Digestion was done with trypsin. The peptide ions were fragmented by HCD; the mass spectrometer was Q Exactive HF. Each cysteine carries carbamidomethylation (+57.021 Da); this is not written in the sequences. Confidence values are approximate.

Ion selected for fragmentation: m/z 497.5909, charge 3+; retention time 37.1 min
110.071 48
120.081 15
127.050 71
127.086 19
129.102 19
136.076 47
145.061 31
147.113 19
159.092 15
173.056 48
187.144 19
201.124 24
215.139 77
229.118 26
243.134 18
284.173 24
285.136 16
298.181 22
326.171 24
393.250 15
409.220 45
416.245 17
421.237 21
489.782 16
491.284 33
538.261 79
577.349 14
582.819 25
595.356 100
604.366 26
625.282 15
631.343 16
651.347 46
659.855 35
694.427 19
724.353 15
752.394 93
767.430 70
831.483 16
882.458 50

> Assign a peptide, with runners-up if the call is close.
GDGPWFHVPTIHK
Estimated probability: 99%
Also possible: none in contention

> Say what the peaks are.
595.356 -> y5, 173.056 -> b2, 110.071 -> H immonium, 651.347 -> y11-NH3 2+, 659.855 -> y11 2+, 145.061 -> a2, 582.819 -> y9 2+, 284.173 -> y2, 298.181 -> y5 2+, 129.102 -> y1-H2O, 694.427 -> y6, 147.113 -> y1, 416.245 -> y7 2+, 489.782 -> y8 2+, 831.483 -> y7, 631.343 -> y10 2+, 120.081 -> F immonium, 159.092 -> W immonium, 577.349 -> y5-H2O

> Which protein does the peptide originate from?
NADH dehydrogenase [ubiquinone] 1 beta subcomplex subunit 5, mitochondrial (SMAX5B_022526, A0A2U9C2N0), residues 201 to 213 (shared; other genes: 2).

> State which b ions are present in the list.
b2.

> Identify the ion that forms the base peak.
The ion y5 gives the peak at m/z 595.356; it corresponds to the last 5 residues (PTIHK), charge 1+.

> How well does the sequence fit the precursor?
Calculated m/z: 497.5895; error: +2.8 ppm.